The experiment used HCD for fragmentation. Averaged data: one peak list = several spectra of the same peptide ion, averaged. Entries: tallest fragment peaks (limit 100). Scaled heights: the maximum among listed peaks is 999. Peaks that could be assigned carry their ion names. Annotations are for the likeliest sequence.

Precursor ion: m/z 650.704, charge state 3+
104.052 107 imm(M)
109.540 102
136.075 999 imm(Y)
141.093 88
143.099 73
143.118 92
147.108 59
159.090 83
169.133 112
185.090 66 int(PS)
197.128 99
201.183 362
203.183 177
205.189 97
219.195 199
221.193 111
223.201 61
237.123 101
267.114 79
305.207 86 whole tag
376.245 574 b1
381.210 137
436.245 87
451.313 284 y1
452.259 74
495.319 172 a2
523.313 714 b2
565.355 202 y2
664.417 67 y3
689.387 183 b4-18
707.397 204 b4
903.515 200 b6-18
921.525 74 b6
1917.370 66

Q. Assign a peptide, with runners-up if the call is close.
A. (itraq8)-AFPSITYMAVNK(itraq8)
Certainty: almost certain

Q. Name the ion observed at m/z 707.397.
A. The ion at m/z 707.397 is b4, corresponding to the first 4 residues (AFPS), charge 1+.

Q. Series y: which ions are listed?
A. y1, y2 and y3.